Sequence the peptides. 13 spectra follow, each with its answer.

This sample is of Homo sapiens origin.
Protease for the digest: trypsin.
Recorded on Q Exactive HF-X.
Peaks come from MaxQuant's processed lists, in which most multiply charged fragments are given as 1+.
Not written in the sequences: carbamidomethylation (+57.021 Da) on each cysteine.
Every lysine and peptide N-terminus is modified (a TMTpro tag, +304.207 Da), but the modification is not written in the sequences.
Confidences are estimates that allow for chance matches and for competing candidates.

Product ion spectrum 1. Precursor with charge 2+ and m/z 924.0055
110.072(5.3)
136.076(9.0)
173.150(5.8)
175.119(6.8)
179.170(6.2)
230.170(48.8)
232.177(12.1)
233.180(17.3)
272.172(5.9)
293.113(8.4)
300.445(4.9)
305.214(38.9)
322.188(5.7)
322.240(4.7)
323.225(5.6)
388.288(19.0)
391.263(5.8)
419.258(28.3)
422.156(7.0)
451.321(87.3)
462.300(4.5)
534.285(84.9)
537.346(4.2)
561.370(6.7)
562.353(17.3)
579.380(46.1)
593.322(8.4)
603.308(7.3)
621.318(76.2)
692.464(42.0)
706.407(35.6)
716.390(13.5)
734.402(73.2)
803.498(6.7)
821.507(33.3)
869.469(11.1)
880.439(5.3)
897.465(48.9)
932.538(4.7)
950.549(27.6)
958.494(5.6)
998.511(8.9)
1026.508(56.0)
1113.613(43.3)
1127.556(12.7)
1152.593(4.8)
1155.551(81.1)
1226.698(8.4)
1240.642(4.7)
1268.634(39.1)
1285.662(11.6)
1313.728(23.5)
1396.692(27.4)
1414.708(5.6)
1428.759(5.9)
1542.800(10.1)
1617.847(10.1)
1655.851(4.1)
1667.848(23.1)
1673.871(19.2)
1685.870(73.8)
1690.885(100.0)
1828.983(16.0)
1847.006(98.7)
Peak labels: {"imm Y": 136.076, "int. YE": 293.113, "cleaved tag": 305.214, "a1": 391.263, "b1": 419.258, "int. YEE": 422.156, "y1": 451.321, "b2": 534.285, "y2-18": 561.370, "y2-17": 562.353, "y2": 579.380, "a3": 593.322, "b3-18": 603.308, "b3": 621.318, "y3": 692.464, "a4": 706.407, "b4-18": 716.390, "b4": 734.402, "y4-18": 803.498, "y4": 821.507, "a5": 869.469, "b5-17": 880.439, "b5": 897.465, "y5-18": 932.538, "y5": 950.549, "a6": 998.511, "b6": 1026.508, "y6": 1113.613, "a7": 1127.556, "b7": 1155.551, "y7": 1226.698, "a8": 1240.642, "b8": 1268.634, "y8": 1313.728, "b9": 1396.692, "y9": 1428.759, "precursor": 1847.006}
Peptide call: NDSIYEELQK, probability 99%

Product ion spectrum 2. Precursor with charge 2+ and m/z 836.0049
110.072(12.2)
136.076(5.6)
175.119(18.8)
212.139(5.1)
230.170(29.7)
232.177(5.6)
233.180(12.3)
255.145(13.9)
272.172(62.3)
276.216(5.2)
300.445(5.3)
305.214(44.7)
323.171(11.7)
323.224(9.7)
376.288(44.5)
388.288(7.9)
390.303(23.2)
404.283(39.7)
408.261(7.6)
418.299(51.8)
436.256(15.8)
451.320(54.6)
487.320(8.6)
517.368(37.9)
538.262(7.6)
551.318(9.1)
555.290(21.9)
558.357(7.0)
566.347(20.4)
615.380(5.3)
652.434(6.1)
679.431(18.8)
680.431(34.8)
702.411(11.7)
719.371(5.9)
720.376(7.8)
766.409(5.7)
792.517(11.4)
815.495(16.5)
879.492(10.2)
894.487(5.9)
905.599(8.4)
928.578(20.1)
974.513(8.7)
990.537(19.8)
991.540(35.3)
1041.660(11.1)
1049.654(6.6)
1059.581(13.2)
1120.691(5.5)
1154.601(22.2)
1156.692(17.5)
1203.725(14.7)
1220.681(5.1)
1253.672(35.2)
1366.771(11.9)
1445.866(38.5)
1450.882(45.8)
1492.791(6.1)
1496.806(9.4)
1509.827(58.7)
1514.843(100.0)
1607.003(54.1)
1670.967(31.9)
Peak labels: {"cleaved tag": 305.214, "a1": 376.288, "b1": 404.283, "y1": 451.320, "b2-64": 487.320, "b2": 551.318, "b3-64": 558.357, "y2": 566.347, "b4-64": 615.380, "y3": 679.431, "b5-64": 702.411, "b5": 766.409, "y4": 792.517, "b6-64": 815.495, "b6": 879.492, "y5": 905.599, "b7-64": 928.578, "b8-64": 1041.660, "y7": 1049.654, "y8": 1120.691, "b9-64": 1156.692, "y9-64": 1203.725, "b9": 1220.681}
Peptide call: VM(+15.99)AGSLLLDK, probability 99%

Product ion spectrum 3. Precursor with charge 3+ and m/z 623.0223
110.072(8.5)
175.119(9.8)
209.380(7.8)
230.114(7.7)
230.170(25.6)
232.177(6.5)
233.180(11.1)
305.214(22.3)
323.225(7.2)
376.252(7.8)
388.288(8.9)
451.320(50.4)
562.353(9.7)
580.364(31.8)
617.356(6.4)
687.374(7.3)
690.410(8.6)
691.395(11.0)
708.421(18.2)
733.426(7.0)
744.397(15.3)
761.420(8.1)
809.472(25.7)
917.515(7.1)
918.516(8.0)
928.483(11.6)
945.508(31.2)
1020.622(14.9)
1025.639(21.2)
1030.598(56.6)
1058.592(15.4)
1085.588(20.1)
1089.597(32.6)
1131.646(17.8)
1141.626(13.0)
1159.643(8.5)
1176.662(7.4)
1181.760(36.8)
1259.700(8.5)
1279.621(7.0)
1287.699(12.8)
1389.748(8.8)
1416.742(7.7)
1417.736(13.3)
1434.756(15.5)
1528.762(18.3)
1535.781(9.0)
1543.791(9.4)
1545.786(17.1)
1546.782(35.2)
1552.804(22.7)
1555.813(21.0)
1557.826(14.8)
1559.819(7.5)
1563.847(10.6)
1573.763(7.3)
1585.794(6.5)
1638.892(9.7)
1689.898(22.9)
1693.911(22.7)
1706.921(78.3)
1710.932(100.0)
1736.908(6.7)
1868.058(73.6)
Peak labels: {"cleaved tag": 305.214, "y1": 451.320, "y2-18": 562.353, "y2": 580.364, "b3-17": 687.374, "y3-18": 690.410, "y3-17": 691.395, "y3": 708.421, "a4": 733.426, "b4-17": 744.397, "b4": 761.420, "y4": 809.472, "a6": 917.515, "a6 M+1": 918.516, "b6-17": 928.483, "b6": 945.508, "a7": 1030.598, "b7": 1058.592, "a8": 1131.646, "b8-18": 1141.626, "b8": 1159.643, "y9-18": 1259.700, "b9": 1287.699, "b10": 1416.742}
Peptide call: RENGPSITQEK, probability 99%

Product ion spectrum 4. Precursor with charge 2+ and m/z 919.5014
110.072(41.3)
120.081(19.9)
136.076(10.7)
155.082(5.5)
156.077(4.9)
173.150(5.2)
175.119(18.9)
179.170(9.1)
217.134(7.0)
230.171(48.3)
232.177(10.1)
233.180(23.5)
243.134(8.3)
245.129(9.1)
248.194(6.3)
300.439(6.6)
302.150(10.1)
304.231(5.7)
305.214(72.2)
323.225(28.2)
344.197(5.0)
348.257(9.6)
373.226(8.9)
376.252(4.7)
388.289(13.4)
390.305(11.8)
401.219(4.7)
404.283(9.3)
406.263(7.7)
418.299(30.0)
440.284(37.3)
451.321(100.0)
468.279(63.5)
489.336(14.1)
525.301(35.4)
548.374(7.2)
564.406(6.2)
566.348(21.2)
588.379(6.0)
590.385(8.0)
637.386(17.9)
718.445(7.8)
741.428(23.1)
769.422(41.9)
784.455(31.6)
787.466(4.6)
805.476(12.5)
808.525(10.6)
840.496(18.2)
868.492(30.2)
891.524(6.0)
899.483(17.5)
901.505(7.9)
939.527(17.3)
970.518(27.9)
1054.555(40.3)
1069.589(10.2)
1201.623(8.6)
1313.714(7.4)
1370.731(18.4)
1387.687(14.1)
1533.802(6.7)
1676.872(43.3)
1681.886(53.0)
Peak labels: {"imm F": 120.081, "imm Y": 136.076, "int. GP": 155.082, "int. PF-28": 217.134, "int. PF": 245.129, "int. GPF": 302.150, "cleaved tag": 305.214, "int. PFV": 344.197, "int. GPFV": 401.219, "a1": 440.284, "y1": 451.321, "b1": 468.279, "b2": 525.301, "y2": 566.348, "y3": 637.386, "a4": 741.428, "b4": 769.422, "y4": 784.455, "a5": 840.496, "b5": 868.492, "y5": 899.483, "b6": 939.527, "y6": 970.518, "b7": 1054.555, "y7": 1069.589, "b8": 1201.623, "y9": 1313.714, "y10": 1370.731, "b10": 1387.687}
Peptide call: YGPFVADFADK, probability 99%

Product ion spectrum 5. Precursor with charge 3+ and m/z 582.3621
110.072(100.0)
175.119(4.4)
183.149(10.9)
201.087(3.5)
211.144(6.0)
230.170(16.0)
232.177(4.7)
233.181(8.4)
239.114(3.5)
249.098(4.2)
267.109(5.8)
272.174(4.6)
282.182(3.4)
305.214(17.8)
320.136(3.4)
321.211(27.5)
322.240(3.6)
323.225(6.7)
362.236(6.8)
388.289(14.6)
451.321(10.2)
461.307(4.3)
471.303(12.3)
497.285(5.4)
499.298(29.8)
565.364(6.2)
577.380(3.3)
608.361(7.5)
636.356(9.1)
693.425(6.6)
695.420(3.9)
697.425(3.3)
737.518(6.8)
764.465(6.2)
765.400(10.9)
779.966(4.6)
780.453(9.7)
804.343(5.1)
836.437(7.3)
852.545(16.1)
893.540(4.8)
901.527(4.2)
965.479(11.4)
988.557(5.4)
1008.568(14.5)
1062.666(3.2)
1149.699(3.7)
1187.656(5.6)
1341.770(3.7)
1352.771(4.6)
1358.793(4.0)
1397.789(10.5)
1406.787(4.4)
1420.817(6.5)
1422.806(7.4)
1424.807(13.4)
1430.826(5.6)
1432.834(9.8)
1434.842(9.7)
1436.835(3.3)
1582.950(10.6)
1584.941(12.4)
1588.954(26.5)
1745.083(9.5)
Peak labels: {"cleaved tag": 305.214, "y1": 451.321, "y2": 565.364, "y3": 693.425, "b1": 737.518, "y4": 780.453, "b2": 852.545, "y5": 893.540, "y6": 1008.568, "precursor": 1745.083}
Peptide call: KDISQNK, probability 90%

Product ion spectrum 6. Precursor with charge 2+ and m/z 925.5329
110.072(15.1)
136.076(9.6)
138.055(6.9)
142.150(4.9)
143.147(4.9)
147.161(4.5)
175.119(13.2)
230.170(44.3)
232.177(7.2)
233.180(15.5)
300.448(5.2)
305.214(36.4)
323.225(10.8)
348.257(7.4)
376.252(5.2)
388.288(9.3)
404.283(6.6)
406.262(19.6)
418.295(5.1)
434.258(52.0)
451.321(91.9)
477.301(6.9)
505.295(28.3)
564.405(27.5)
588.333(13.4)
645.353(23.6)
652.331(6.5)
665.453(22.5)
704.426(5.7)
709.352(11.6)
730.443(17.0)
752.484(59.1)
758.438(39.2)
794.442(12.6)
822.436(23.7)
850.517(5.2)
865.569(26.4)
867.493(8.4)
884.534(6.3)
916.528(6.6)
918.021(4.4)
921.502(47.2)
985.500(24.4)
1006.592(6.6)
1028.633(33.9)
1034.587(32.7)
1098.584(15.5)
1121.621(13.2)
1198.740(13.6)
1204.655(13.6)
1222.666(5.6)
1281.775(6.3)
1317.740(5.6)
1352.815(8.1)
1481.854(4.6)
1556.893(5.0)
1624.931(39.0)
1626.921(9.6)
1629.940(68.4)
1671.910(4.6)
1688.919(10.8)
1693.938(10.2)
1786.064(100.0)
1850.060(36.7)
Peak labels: {"imm Y": 136.076, "cleaved tag": 305.214, "a1": 406.262, "b1": 434.258, "y1": 451.321, "a2": 477.301, "b2": 505.295, "y2": 564.405, "b3-64": 588.333, "b4-64": 645.353, "b3": 652.331, "y3": 665.453, "b4": 709.352, "y4": 752.484, "b5-64": 758.438, "a5": 794.442, "b5": 822.436, "y5": 865.569, "precursor-18^2+": 916.528, "b6-64": 921.502, "b6": 985.500, "y6": 1028.633, "b7-64": 1034.587, "b7": 1098.584, "b8-64": 1121.621, "y8": 1198.740, "b9-64": 1222.666, "y9-64": 1281.775, "y10-64": 1352.815, "precursor": 1850.060}
Peptide call: EAM(+15.99)GIYISTLK, probability 99%

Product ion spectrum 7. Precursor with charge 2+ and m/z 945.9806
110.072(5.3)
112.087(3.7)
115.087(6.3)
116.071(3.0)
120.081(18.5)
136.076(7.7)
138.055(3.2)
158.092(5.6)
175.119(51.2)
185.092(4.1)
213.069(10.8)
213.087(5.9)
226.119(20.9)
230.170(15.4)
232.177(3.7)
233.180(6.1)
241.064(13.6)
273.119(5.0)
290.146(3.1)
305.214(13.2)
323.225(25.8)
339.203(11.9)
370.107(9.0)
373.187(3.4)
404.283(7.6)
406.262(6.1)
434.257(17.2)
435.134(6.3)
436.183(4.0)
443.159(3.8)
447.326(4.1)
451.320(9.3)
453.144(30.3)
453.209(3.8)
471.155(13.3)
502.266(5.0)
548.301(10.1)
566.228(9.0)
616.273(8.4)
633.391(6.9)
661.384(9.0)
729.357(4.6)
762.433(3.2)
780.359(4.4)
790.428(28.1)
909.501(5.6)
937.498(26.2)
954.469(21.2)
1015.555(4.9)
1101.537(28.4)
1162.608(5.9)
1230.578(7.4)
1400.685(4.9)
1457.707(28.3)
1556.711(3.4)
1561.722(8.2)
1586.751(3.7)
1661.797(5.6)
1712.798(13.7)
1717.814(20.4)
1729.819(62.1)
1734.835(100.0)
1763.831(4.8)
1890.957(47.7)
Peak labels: {"imm R-17": 112.087, "imm F": 120.081, "imm Y": 136.076, "y1-17": 158.092, "y1": 175.119, "y2-17": 273.119, "y2": 290.146, "cleaved tag": 305.214, "int. PQI": 339.203, "int. FPQ": 373.187, "a1": 406.262, "b1": 434.257, "y3-17": 436.183, "y3": 453.209, "int. PQIY": 502.266, "b3": 548.301, "y4": 616.273, "a4": 633.391, "b4": 661.384, "y5": 729.357, "a5": 762.433, "int. PQIYYD": 780.359, "b5": 790.428, "a6": 909.501, "b6": 937.498, "y7": 954.469, "y8": 1101.537, "b8": 1162.608, "y9": 1230.578, "y11": 1400.685, "y12": 1457.707, "precursor": 1890.957}
Peptide call: EGGIEFPQIYYDR, probability 99%

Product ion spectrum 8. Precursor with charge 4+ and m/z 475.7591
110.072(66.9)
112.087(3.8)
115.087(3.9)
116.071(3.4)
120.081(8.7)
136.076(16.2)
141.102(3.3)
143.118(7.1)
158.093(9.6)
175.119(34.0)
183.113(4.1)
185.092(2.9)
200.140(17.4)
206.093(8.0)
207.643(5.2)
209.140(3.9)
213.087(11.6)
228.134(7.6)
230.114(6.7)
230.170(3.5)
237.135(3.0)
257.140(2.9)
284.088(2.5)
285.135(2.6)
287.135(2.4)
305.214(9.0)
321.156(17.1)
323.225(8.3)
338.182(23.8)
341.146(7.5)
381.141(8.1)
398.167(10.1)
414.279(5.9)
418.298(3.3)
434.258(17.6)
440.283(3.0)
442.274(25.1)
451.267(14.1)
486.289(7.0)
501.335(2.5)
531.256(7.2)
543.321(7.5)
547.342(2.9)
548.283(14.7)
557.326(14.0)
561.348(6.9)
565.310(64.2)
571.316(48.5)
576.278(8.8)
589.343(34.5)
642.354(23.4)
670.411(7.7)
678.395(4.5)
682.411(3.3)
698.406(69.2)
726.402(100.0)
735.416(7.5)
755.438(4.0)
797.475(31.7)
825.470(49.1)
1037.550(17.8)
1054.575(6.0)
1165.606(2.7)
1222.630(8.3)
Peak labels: {"imm H": 110.072, "imm R-17": 112.087, "imm F": 120.081, "imm Y": 136.076, "y1-17": 158.093, "y1": 175.119, "int. PD-28": 185.092, "int. IN-28": 200.140, "int. HV-28": 209.140, "int. PD": 213.087, "int. IN": 228.134, "int. HV": 237.135, "int. FH-28": 257.140, "int. FH": 285.135, "cleaved tag": 305.214, "y2-17": 321.156, "y2": 338.182, "int. PDQ": 341.146, "int. PDQG": 398.167, "a1": 414.279, "b1": 442.274, "y3": 451.267, "y4-17": 548.283, "a2": 561.348, "y4": 565.310, "b2": 589.343, "y5": 678.395, "a3": 698.406, "b3": 726.402, "y6": 735.416, "a4": 797.475, "b4": 825.470, "b6": 1037.550, "b7": 1165.606, "b8": 1222.630}
Peptide call: HFHVPDQGINIYR, probability 99%

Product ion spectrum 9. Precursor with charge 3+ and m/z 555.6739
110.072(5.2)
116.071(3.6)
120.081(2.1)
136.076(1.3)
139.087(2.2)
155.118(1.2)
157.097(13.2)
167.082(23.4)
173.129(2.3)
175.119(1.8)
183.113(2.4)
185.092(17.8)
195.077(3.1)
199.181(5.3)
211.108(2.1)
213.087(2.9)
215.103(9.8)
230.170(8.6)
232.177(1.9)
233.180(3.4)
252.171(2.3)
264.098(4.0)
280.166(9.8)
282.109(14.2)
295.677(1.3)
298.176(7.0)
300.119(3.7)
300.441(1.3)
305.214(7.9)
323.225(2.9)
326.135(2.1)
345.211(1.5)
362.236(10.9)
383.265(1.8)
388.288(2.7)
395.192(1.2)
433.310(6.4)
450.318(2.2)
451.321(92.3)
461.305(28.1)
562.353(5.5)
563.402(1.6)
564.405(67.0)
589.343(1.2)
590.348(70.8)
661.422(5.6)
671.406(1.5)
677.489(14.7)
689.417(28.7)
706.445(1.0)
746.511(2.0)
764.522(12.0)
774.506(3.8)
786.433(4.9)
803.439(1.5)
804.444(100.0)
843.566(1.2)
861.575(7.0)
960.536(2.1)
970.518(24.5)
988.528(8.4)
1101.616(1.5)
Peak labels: {"int. PS-28": 157.097, "int. PS-18": 167.082, "int. PS": 185.092, "int. DP": 213.087, "int. VD": 215.103, "int. PSL-18": 280.166, "int. DPS-18": 282.109, "int. PSL": 298.176, "int. DPS": 300.119, "cleaved tag": 305.214, "b1": 362.236, "a2": 433.310, "y1": 451.321, "b2": 461.305, "a3": 562.353, "y2": 564.405, "b3": 590.348, "a4": 661.422, "b4-18": 671.406, "y3": 677.489, "b4": 689.417, "y4-18": 746.511, "y4": 764.522, "b5-18": 786.433, "b5": 804.444, "y5-18": 843.566, "y5": 861.575, "a7": 960.536, "b7-18": 970.518, "b7": 988.528, "b8": 1101.616}
Peptide call: GVEVDPSLIK, probability 99%

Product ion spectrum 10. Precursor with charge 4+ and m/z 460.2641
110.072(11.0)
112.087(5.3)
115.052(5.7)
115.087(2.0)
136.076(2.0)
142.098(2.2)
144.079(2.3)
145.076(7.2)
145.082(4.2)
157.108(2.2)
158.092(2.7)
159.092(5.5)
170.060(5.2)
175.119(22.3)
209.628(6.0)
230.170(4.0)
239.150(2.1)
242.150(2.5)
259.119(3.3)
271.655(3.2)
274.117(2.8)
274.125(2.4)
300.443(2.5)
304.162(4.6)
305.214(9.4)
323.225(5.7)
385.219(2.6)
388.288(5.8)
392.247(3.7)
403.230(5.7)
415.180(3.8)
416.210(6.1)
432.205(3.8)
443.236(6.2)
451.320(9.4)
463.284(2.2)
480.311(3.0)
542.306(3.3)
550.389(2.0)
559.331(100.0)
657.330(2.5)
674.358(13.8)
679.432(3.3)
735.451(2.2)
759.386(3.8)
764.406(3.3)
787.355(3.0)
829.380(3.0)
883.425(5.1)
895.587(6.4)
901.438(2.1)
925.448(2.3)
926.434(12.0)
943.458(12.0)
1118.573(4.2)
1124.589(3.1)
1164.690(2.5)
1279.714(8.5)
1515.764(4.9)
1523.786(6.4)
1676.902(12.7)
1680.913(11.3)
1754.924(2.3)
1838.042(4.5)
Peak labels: {"imm R-17": 112.087, "y1-18": 157.108, "y1-17": 158.092, "y1": 175.119, "y4-17^2+": 271.655, "y2": 304.162, "cleaved tag": 305.214, "int. VRE": 385.219, "b1": 392.247, "y3-17": 443.236, "b2": 463.284, "y4-17": 542.306, "y4": 559.331, "y5-17": 657.330, "y5": 674.358, "y7-17": 829.380, "b3": 895.587, "y8-18": 925.448, "y8-17": 926.434, "y8": 943.458, "b6": 1164.690, "b7": 1279.714, "precursor": 1838.042}
Peptide call: SAKPGDDVRER, probability 99%

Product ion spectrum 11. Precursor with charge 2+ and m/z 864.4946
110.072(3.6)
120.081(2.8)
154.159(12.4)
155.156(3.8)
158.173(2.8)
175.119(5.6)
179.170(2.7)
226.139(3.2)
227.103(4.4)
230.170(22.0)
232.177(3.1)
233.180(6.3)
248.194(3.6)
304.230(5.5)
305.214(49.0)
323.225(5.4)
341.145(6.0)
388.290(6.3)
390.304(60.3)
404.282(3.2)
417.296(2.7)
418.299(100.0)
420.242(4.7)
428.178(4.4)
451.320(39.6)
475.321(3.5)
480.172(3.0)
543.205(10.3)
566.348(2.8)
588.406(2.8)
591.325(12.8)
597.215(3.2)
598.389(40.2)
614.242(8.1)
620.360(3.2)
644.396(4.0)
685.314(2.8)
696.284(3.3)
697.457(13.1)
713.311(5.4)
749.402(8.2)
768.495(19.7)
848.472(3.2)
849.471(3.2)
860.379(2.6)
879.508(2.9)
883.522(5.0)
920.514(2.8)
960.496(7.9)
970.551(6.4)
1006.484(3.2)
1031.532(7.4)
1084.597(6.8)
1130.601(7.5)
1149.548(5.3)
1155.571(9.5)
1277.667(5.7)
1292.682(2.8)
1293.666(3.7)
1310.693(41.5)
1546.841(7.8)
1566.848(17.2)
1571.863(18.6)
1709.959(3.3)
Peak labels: {"imm F": 120.081, "int. PE": 227.103, "cleaved tag": 305.214, "int. PEN": 341.145, "a1": 390.304, "b1": 418.299, "int. PENS": 428.178, "y1": 451.320, "int. PENSD": 543.205, "y2": 598.389, "int. PENSDA": 614.242, "b3": 644.396, "y3": 697.457, "y4": 768.495, "y5": 883.522, "b6": 960.496, "y6": 970.551, "b7": 1031.532, "y7": 1084.597, "b8": 1130.601, "b9": 1277.667, "y9-18": 1292.682, "y9-17": 1293.666, "y9": 1310.693}
Peptide call: IPENSDAVFK, probability 99%

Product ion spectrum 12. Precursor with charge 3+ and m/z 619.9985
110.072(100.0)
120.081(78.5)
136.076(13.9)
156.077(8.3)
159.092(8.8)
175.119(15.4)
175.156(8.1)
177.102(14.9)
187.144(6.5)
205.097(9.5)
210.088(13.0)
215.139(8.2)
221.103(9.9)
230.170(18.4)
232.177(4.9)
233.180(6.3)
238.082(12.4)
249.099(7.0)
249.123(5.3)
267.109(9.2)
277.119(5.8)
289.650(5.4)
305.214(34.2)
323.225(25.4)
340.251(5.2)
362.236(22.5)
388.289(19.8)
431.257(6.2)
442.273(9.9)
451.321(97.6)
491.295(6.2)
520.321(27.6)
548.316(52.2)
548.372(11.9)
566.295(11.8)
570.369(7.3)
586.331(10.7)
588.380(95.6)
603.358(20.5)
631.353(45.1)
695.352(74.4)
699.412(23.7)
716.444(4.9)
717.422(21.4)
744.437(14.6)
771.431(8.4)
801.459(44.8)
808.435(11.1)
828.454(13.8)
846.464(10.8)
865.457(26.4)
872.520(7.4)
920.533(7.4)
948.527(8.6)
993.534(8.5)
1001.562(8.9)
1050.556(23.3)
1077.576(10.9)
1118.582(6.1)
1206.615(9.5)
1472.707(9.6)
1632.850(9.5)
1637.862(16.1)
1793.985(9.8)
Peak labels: {"imm H": 110.072, "imm F": 120.081, "imm W": 159.092, "int. GF-28": 177.102, "int. GF": 205.097, "int. EH-18": 249.099, "int. FE-28": 249.123, "int. EH": 267.109, "int. FE": 277.119, "cleaved tag": 305.214, "b1": 362.236, "y1": 451.321, "a2": 520.321, "b2": 548.316, "y2-18": 570.369, "y2": 588.380, "b3-64": 631.353, "b3": 695.352, "y3-18": 699.412, "y3": 717.422, "b4-64": 744.437, "b5-64": 801.459, "b4": 808.435, "y4-18": 828.454, "y4": 846.464, "b5": 865.457, "b6-64": 948.527, "y5": 993.534, "y6": 1050.556, "b7-64": 1077.576, "b8-64": 1206.615}
Peptide call: GWM(+15.99)IGFEEHK, probability 99%

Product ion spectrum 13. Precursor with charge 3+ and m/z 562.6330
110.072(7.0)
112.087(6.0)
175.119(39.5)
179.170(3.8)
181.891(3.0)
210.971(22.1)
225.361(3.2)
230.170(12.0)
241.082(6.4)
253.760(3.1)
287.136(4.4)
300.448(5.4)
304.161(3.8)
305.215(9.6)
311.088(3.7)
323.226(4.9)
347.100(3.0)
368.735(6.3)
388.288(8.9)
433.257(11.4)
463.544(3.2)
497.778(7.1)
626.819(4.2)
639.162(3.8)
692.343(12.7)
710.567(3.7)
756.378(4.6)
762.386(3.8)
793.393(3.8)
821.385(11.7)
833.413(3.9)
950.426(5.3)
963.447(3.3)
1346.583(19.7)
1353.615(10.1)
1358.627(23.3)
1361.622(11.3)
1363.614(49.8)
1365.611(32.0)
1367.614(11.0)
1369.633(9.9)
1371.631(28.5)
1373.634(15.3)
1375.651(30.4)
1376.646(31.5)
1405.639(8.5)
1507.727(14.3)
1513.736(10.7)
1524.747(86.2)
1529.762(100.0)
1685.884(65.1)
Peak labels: {"imm R-17": 112.087, "y1": 175.119, "y2-17": 287.136, "y2": 304.161, "cleaved tag": 305.215, "y3^2+": 368.735, "y4^2+": 433.257, "y5^2+": 497.778, "y7^2+": 626.819, "b3": 692.343, "a4": 793.393, "b4": 821.385, "b5": 950.426, "precursor": 1685.884}
Peptide call: EEEEEKER, probability 90%